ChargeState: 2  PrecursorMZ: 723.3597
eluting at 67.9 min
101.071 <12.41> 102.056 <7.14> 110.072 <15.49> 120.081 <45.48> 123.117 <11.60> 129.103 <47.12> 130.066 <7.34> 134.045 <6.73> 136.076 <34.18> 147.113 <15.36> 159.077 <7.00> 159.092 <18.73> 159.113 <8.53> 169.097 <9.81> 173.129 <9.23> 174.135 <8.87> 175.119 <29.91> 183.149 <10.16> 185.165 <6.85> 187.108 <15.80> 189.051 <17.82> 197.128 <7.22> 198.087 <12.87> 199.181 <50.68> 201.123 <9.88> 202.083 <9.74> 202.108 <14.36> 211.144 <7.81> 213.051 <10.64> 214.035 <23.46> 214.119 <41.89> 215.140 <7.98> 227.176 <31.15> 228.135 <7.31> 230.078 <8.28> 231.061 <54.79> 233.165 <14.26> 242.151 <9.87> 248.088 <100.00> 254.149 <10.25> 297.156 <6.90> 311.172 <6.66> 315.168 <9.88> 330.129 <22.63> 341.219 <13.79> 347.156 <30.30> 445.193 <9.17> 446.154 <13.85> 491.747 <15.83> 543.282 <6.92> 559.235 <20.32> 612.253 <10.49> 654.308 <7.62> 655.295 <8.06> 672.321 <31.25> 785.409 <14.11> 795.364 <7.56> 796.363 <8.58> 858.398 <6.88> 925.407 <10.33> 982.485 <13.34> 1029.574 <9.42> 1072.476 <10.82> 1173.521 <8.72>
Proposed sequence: IINSDEIQSVVND
Probability: 0.99
Not ruled out: -
Cleavages seen: 8 of 12; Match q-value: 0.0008; Taxon: Ectocarpus siliculosus; Cleavage: one end was not made by the enzyme; Residues the ladder does not order: S4-D5, Q8-V10
Matched peaks:
- imm. Q, 101.07
- imm. E, 102.06
- y1, 134.05
- a2, 199.18
- b2, 227.18
- y2-H2O, 230.08
- y2-NH3, 231.06
- y2, 248.09
- int. INS-H2O, 297.16
- int. INS, 315.17
- y3-NH3, 330.13
- b3, 341.22
- y3, 347.16
- int. SDEI, 445.19
- int. NSDE, 446.15
- b5, 543.28
- b6-H2O, 654.31
- b6-NH3, 655.30
- b6, 672.32
- b7, 785.41
- b9-H2O, 982.49

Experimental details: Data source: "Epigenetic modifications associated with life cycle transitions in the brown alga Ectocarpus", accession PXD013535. Species of origin: Ectocarpus siliculosus. Experimental condition: strain: Ec32; material: histones from isolated nuclei; extract: acid-extracted histones, SDS-PAGE gel band, protease digest. Protein cleavage by trypsin. Precursors were fragmented using HCD; instrument: Q Exactive HF-X.